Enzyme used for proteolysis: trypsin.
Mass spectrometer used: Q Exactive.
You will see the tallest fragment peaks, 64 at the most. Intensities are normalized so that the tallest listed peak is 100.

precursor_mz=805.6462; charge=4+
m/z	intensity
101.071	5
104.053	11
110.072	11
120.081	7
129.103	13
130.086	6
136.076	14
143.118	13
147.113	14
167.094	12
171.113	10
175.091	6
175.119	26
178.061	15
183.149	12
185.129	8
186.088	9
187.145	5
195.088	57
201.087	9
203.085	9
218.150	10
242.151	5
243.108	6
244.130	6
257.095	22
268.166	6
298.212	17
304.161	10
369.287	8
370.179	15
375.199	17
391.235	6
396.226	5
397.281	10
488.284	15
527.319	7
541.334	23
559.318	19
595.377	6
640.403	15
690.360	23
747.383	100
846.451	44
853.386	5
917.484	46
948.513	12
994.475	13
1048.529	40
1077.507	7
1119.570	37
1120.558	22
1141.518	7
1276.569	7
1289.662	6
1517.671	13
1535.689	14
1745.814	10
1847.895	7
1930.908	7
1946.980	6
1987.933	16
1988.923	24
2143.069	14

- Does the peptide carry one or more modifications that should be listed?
  No, there is none to report.

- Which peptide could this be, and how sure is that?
  GHPEFGHTAGVDATTGPLGQGIAMAVGMAIAER [0.99]

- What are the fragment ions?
  y7 at 747.383; b2 at 195.088; y9 at 917.484; y8 at 846.451; y10 at 1048.529; y11 at 1119.570; y1 at 175.119; b21 isotope at 1988.923; y6 at 690.360; y5 at 559.318; y3 at 375.199; b21 at 1987.933; y4 at 488.284; b16 at 1535.689; b16-H2O at 1517.671; b21 2+ at 994.475; internal LG-CO at 143.118; a2 at 167.094; immonium H at 110.072; immonium M at 104.053; b18 at 1745.814; internal LG at 171.113; y2 at 304.161; internal AM at 203.085; internal GQ at 186.088; internal AE at 201.087; internal IA at 185.129; b20 at 1930.908; immonium F at 120.081; b13 at 1276.569; internal GPL at 268.166; internal GQG at 243.108; y13 at 1289.662; internal AM-CO at 175.091; internal PLGQ at 396.226; internal GIA at 242.151; immonium Q at 101.071

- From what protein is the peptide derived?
  Transketolase (tkt, P45694), residues 100 to 132.